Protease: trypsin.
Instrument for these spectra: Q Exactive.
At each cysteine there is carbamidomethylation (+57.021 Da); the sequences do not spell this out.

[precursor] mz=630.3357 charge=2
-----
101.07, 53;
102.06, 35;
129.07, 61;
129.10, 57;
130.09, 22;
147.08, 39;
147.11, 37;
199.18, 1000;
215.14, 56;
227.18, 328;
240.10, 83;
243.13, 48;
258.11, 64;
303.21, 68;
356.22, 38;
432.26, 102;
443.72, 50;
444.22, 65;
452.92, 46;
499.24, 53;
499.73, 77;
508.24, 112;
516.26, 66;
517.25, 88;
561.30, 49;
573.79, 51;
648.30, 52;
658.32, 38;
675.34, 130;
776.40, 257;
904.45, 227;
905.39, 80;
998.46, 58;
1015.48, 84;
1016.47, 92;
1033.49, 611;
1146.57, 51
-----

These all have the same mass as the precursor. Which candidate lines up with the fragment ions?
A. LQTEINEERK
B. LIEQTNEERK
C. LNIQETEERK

Answer: B

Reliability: confident, 99%
Matched peaks:
  199.18 a2
  1033.49 y8
  227.18 b2
  776.40 y6
  904.45 y7
  675.34 y5
  508.24 y8-H2O++
  432.26 y3
  1016.47 y8-NH3
  517.25 y8++
  1015.48 y8-H2O
  240.10 int EQ-H2O
  303.21 y2
  444.22 y7-NH3++
  258.11 int EQ
  129.10 y1-H2O
  215.14 int IE-CO
  101.07 Imm-Q
  573.79 y9++
  1146.57 y9
  443.72 y7-H2O++
  561.30 y4
  243.13 int IE
  356.22 b3
  658.32 y5-NH3
  147.11 y1
  102.06 Imm-E
  130.09 y1-NH3